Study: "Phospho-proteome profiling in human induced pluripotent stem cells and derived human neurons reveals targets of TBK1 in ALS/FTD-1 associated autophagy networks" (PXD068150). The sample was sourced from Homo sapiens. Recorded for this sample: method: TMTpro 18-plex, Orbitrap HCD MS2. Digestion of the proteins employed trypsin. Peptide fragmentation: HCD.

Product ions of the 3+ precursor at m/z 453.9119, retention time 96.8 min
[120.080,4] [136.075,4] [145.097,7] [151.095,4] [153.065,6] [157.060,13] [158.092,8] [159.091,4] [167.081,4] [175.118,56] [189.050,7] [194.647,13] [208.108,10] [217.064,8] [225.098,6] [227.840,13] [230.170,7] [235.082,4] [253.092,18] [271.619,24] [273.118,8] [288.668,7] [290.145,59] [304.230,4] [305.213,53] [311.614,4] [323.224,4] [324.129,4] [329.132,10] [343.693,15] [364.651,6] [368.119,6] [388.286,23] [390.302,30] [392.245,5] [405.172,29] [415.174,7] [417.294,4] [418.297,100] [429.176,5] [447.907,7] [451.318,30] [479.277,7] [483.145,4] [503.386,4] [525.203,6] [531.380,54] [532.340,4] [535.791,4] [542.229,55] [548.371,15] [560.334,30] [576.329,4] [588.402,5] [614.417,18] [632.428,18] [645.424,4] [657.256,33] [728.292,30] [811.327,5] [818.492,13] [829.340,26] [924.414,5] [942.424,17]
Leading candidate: (tmtpro)-LLTADHDDR (0.99)
Calculated mass: 1358.7115 Da
Backbone bonds with an ion: 8 of 8
Source protein: Prolyl endopeptidase (PREP, P48147)
Protein positions: 635-643
Protein's organism: Homo sapiens
Peptide ends: one end was not made by the enzyme
Stretches of unproven order: none
Ion assignments: 158.092 (y1-NH3); 175.118 (y1); 225.098 (DH-CO internal); 253.092 (DH internal); 271.619 (y4²⁺); 273.118 (y2-NH3); 290.145 (y2); 305.213 (whole tag); 324.129 (ADH internal); 329.132 (y5²⁺); 364.651 (y6²⁺); 368.119 (DHD internal); 390.302 (a1); 405.172 (y3); 415.174 (y7²⁺); 418.297 (b1); 447.907 (precursor-H2O³⁺); 483.145 (DHDD internal); 503.386 (a2); 525.203 (y4-NH3); 531.380 (b2); 535.791 (b7²⁺); 542.229 (y4); 614.417 (b3-H2O); 632.428 (b3); 657.256 (y5); 728.292 (y6); 811.327 (y7-H2O); 818.492 (b5); 829.340 (y7); 924.414 (y8-H2O); 942.424 (y8)